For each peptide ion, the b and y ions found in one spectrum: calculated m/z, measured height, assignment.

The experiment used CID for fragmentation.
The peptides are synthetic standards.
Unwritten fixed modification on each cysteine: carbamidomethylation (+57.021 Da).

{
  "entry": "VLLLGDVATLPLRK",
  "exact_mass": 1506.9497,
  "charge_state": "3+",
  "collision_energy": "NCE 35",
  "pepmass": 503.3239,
  "mass_to_charge": [147.113, 213.160, 257.179, 326.244, 364.245, 416.298, 439.328, 449.298, 496.349, 513.351, 535.322, 591.864, 611.376, 626.435, 648.406, 704.948, 710.445, 727.482, 798.520, 882.529, 897.588, 1069.636],
  "i": [1, 126, 1, 63, 1, 1, 43, 7, 3, 6, 245, 123, 2, 1, 1000, 58, 1, 1, 1, 1, 1, 1],
  "ann": ["y1", "b2", "y4^2", "b3", "y6^2", "y3", "b4", "y8^2", "b5", "y4", "y10^2", "y11^2", "b6", "y5", "y12^2", "y13^2", "b7", "y6", "y7", "b9", "y8", "y10"]
}

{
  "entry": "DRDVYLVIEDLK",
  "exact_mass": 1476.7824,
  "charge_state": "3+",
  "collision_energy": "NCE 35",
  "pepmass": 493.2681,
  "mass_to_charge": [147.113, 188.116, 260.197, 272.135, 309.179, 325.151, 358.713, 375.224, 381.693, 387.162, 415.255, 431.227, 486.231, 496.787, 504.266, 546.321, 552.290, 603.834, 609.804, 617.350, 649.294, 666.346, 716.419, 762.378, 829.503, 861.446, 974.531, 992.566, 1218.600],
  "i": [13, 2, 83, 5, 192, 25, 433, 56, 452, 14, 167, 766, 69, 2, 333, 8, 82, 10, 64, 1000, 286, 66, 426, 472, 53, 221, 2, 1, 1],
  "ann": ["y1", "y3^2", "y2", "b2", "y5^2", "b5^2", "y6^2", "y3", "b6^2", "b3", "y7^2", "b7^2", "b4", "y8^2", "y4", "y9^2", "b9^2", "y10^2", "b10^2", "y5", "b5", "b11^2", "y6", "b6", "y7", "b7", "b8", "y8", "b10"]
}

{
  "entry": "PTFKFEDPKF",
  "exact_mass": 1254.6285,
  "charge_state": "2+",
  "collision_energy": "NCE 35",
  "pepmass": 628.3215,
  "mass_to_charge": [199.108, 294.181, 311.173, 318.155, 346.176, 391.234, 433.208, 474.271, 481.735, 506.261, 545.782, 579.795, 621.340, 635.304, 750.382, 782.372, 865.409, 910.467, 962.462, 1057.535, 1090.557, 1158.583],
  "i": [6, 21, 8, 10, 6, 618, 2, 25, 22, 16, 168, 18, 11, 4, 32, 36, 1000, 10, 11, 17, 7, 2],
  "ann": ["b2", "y2", "b5^2", "y5^2", "b3", "y3", "b7^2", "b4", "b8^2", "y4", "b9^2", "y9^2", "b5", "y5", "b6", "y6", "b7", "y7", "b8", "y8", "b9", "y9"]
}

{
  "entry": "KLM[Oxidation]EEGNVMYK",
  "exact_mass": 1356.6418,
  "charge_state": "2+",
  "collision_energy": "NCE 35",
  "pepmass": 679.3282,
  "mass_to_charge": [242.186, 310.176, 324.157, 356.178, 389.222, 441.217, 459.223, 485.221, 518.264, 524.744, 540.285, 558.739, 606.275, 615.281, 647.307, 654.328, 704.328, 711.349, 818.371, 840.392, 917.440, 969.435, 1048.480, 1116.470, 1211.543, 1229.554],
  "i": [12, 48, 6, 6, 8, 41, 25, 38, 28, 10, 42, 9, 50, 110, 1000, 32, 8, 85, 17, 87, 70, 46, 125, 54, 62, 81],
  "ann": ["b2", "y2", "b5^2", "y6^2", "b3", "y3", "b8^2", "y8^2", "b4", "b9^2", "y4", "y9^2", "b10^2", "y10^2", "b5", "y5", "b6", "y6", "b7", "y7", "b8", "y8", "b9", "y9", "b10", "y10"]
}

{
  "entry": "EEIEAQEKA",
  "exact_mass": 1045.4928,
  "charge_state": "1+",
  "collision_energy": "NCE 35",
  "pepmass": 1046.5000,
  "mass_to_charge": [347.193, 372.177, 475.251, 501.219, 546.288, 572.256, 675.331, 700.315, 788.415, 829.357, 917.457, 957.452],
  "i": [36, 79, 145, 199, 694, 260, 342, 536, 704, 1000, 225, 380],
  "ann": ["y3", "b3", "y4", "b4", "y5", "b5", "y6", "b6", "y7", "b7", "y8", "b8"]
}

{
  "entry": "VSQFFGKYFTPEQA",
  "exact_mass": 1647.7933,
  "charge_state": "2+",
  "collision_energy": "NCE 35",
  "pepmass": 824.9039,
  "mass_to_charge": [315.166, 347.156, 444.209, 462.235, 479.245, 492.245, 545.257, 594.290, 603.303, 609.303, 666.325, 692.325, 716.351, 731.854, 775.370, 780.380, 794.420, 855.388, 957.483, 983.483, 1040.505, 1104.551, 1187.573, 1205.599, 1302.652, 1334.642, 1431.694, 1462.700],
  "i": [9, 13, 708, 26, 2, 13, 342, 14, 14, 79, 27, 63, 45, 40, 16, 438, 113, 57, 77, 29, 110, 371, 144, 1000, 11, 42, 56, 3],
  "ann": ["b3", "y3", "y4", "b4", "b8^2", "y8^2", "y5", "y10^2", "b10^2", "b5", "b6", "y6", "b12^2", "y12^2", "y13^2", "b13^2", "b7", "y7", "b8", "y8", "y9", "b9", "y10", "b10", "b11", "y11", "b12", "y12"]
}

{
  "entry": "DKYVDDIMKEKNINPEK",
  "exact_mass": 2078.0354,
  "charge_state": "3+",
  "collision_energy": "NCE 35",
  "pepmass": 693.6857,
  "mass_to_charge": [244.129, 276.155, 311.148, 373.208, 407.193, 421.740, 425.203, 486.261, 487.251, 490.723, 506.261, 550.309, 600.335, 615.829, 619.292, 621.288, 672.371, 683.340, 714.378, 729.885, 736.315, 740.361, 787.398, 796.903, 836.932, 842.473, 849.399, 853.925, 902.451, 918.464, 966.972, 971.516, 980.439, 982.512, 1099.611, 1108.534, 1230.651, 1237.577, 1343.735, 1365.672],
  "i": [42, 13, 2, 66, 41, 19, 7, 14, 34, 9, 35, 32, 55, 33, 79, 90, 505, 52, 80, 110, 49, 24, 190, 35, 473, 75, 26, 55, 38, 1000, 132, 38, 22, 13, 17, 11, 4, 2, 1, 1],
  "ann": ["b2", "y2", "b5^2", "y3", "b3", "y7^2", "b7^2", "y8^2", "y4", "b8^2", "b4", "y9^2", "y5", "y10^2", "b10^2", "b5", "y11^2", "b11^2", "y6", "y12^2", "b6", "b12^2", "y13^2", "b13^2", "y14^2", "y7", "b7", "b14^2", "b15^2", "y15^2", "b16^2", "y8", "b8", "y16^2", "y9", "b9", "y10", "b10", "y11", "b11"]
}

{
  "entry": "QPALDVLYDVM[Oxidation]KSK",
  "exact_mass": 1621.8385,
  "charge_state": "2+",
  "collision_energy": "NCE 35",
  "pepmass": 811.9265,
  "mass_to_charge": [226.119, 297.156, 362.240, 410.240, 500.263, 509.275, 525.267, 549.797, 607.310, 608.344, 624.335, 695.358, 699.371, 723.371, 737.419, 886.434, 900.483, 999.518, 1015.509, 1098.586, 1114.578, 1213.613, 1261.613, 1326.697, 1389.708, 1397.734, 1476.740, 1494.787],
  "i": [6, 22, 94, 47, 73, 241, 88, 249, 617, 630, 316, 64, 340, 234, 696, 1000, 62, 976, 148, 306, 77, 75, 188, 35, 21, 52, 227, 50],
  "ann": ["b2", "b3", "y3", "b4", "y8^2", "y4", "b5", "y9^2", "y10^2", "y5", "b6", "b12^2", "y12^2", "y6", "b7", "y7", "b8", "y8", "b9", "y9", "b10", "y10", "b11", "y11", "b12", "y12", "b13", "y13"]
}

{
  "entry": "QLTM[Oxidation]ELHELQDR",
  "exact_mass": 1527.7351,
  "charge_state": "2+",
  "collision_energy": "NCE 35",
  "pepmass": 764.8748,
  "mass_to_charge": [242.150, 290.146, 343.198, 399.199, 418.204, 435.213, 490.233, 520.262, 531.289, 556.276, 593.780, 619.276, 620.306, 644.304, 660.331, 677.819, 797.390, 869.419, 910.474, 998.461, 1039.517, 1111.545, 1186.552, 1239.604, 1287.600, 1354.631, 1400.684],
  "i": [27, 76, 63, 55, 222, 15, 104, 116, 518, 51, 108, 259, 28, 861, 571, 46, 1000, 109, 320, 216, 153, 177, 95, 65, 216, 200, 11],
  "ann": ["b2", "y2", "b3", "y6^2", "y3", "b7^2", "b4", "y8^2", "y4", "b9^2", "y9^2", "b5", "b10^2", "y10^2", "y5", "b11^2", "y6", "b7", "y7", "b8", "y8", "b9", "y9", "b10", "y10", "b11", "y11"]
}